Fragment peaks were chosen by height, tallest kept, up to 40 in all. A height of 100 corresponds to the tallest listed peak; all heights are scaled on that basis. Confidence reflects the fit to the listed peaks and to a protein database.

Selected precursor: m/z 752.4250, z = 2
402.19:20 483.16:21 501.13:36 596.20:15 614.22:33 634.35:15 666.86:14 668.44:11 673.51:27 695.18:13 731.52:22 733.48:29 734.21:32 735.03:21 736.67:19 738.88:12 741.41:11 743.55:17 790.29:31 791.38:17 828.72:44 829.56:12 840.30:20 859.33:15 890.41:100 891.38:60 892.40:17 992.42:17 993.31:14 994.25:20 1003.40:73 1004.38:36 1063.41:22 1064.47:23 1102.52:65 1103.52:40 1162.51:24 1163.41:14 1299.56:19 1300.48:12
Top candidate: SAGWVIPIGLLFCK (80%)
Observed mass: 1502.835 Da
Annotation:
m/z 402.19: b4
m/z 483.16: b5-H2O
m/z 501.13: b5
m/z 596.20: b6-H2O
m/z 614.22: b6
m/z 673.51: y12 2+
m/z 743.55: prec-H2O 2+
m/z 890.41: y8
m/z 891.38: y8 iso1
m/z 994.25: b10
m/z 1003.40: y9
m/z 1004.38: y9 iso1
m/z 1102.52: y10
m/z 1103.52: y10 iso1

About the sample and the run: Peptides were produced with trypsin as the protease. Note that fragmentation was by CID. Fragment tolerance: 0.5 m/z.